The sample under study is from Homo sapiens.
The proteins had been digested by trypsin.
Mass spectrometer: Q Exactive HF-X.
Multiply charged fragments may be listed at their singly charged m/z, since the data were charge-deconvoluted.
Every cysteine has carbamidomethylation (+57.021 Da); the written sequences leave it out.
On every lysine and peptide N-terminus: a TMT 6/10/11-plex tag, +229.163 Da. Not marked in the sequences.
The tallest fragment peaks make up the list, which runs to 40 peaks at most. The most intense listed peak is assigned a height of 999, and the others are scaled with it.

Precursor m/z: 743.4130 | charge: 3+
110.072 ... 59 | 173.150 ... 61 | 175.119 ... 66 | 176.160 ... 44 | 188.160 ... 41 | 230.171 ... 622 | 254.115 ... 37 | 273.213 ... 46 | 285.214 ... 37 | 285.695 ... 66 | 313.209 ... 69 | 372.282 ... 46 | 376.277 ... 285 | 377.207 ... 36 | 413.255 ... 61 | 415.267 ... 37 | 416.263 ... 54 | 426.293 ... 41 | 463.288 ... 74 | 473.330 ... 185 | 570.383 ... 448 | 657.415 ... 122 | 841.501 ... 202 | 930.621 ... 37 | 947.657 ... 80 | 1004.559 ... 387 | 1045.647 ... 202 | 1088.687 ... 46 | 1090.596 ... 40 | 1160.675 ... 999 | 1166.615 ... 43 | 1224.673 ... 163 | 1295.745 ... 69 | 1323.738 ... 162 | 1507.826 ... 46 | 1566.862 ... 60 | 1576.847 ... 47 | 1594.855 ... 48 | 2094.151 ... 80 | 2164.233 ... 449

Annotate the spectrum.
m/z 1160.675: b(6)-CH4SO
m/z 230.171: whole tag
m/z 570.383: y(3)
m/z 1004.559: y(7)
m/z 376.277: y(1)
m/z 1045.647: b(5)-CH4SO
m/z 841.501: y(6)
m/z 473.330: y(2)
m/z 1224.673: b(6)
m/z 1323.738: b(7)-CH4SO
m/z 657.415: y(4)
m/z 285.695: y(3)++
m/z 1594.855: b(10)-CH4SO
m/z 1507.826: b(9)-CH4SO
m/z 426.293: b(2)-CH4SO
m/z 930.621: b(4)-CH4SO
m/z 377.207: b(1)

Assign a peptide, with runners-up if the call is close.
M(ox)LFKDDYPSSPPK (confidence 99%)

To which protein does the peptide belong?
SUMO-conjugating enzyme UBC9 (UBE2I, P63279), residues 62 to 74.